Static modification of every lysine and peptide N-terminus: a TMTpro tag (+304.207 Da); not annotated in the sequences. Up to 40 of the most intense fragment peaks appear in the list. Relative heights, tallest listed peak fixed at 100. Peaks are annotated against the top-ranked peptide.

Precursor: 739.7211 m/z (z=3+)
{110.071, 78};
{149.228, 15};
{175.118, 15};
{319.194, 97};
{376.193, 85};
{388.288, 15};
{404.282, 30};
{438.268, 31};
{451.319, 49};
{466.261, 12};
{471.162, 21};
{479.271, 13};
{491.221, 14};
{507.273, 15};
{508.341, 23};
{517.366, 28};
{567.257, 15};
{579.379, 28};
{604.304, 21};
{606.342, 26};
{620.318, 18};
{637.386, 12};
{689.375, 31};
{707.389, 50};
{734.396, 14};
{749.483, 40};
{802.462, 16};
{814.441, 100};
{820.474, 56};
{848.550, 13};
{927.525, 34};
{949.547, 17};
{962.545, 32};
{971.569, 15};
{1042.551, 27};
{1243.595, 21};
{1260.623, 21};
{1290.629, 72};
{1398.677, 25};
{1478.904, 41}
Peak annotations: imm(H) (110.07), y1 (175.12), y4 (376.19), HW(diox)D internal (471.16), b6++ (479.27), y5 (491.22), b2 (507.27), y6 (604.30), b3 (606.34), b4-H2O (689.38), b4 (707.39), b5-H2O (802.46), y8 (814.44), b5 (820.47), y9 (927.53), y10 (1042.55), y11-NH3 (1243.60), y11 (1260.62), b8 (1290.63)
Peptide matches:
* DSVTLHW(diox)DLPLIDGGSR, fairly high
PTMs: dioxidation on W7
Monoisotopic mass: 2216.1398 Da
Precursor error: +0.8 ppm
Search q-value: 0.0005
Source protein: Titin (Ttn, A2ASS6)
Protein's organism: Mus musculus
Order not fixed by the main ion series: D1-S2, P10-L11, G14-S16

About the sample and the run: Species sampled: Mus musculus. Recorded for this sample: strain: C57BL/6J; genotype: wild type; mixed in run: ages 6, 15, 24 and 30 months. The proteins underwent trypsin digestion. MS/MS acquired on Orbitrap Fusion Lumos.